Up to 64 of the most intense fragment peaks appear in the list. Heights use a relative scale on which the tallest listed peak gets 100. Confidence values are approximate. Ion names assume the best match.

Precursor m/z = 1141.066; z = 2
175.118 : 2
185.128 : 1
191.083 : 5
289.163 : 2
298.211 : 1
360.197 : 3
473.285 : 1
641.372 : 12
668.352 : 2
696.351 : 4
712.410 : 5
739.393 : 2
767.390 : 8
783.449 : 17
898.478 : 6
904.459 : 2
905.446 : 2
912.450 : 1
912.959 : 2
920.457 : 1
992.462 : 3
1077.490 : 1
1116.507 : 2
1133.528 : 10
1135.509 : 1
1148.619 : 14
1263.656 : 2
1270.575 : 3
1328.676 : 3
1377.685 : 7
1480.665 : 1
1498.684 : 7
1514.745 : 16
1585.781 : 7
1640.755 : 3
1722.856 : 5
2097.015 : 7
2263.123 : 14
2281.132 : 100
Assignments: 175.118 -> y1 | 289.163 -> y2 | 360.197 -> y3 | 473.285 -> y4 | 641.372 -> y6 | 712.410 -> y7 | 783.449 -> y8 | 898.478 -> y9 | 1148.619 -> y11 | 1263.656 -> y12 | 1377.685 -> y13 | 1514.745 -> y14 | 1585.781 -> y15 | 1722.856 -> y16 | 912.450 -> y17^2 | 992.462 -> y18^2 | 2097.015 -> y19 | 185.128 -> b2 | 298.211 -> b3 | 696.351 -> b6 | 767.390 -> b7 | 904.459 -> b8 | 1133.528 -> b10 | 1270.575 -> b11 | 1498.684 -> b13 | 1640.755 -> b15 | 1116.507 -> b10-NH3 | 1480.665 -> b13-H2O | 668.352 -> a6 | 739.393 -> a7 | 2281.132 -> p | 912.959 -> y17^2 M+1
ID: AIIC[+57.0215]THAHNDHIDAAPALANR
ID confidence: 99%
Modified residues: carbamidomethylation on C4; Elemental formula: C96H153N33O30S; Share of listed intensity explained: 91%; Bond coverage: 18 of 20; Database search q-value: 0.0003; Protein: Polyketide biosynthesis zinc-dependent hydrolase BaeB (baeB, A0ABY3Z6X9); Position in protein: 59-79; Protein's organism: Streptomyces rimosus; Observed mass: 2280.117 Da; Order not fixed by the main ion series: A1-I2, P16-A17

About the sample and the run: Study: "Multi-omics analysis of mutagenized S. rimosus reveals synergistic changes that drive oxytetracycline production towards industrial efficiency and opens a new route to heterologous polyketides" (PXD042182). Biological source: Streptomyces rimosus subsp. rimosus. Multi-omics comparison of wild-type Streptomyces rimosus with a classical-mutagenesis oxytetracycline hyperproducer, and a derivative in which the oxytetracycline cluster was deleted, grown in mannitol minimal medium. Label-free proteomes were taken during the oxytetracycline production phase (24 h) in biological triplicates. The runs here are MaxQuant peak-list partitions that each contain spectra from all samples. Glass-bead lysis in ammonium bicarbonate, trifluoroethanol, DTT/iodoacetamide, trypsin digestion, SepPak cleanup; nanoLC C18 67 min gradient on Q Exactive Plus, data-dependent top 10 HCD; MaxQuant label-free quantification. The protease used was trypsin. Peaks come from MaxQuant's processed lists, in which most multiply charged fragments are given as 1+.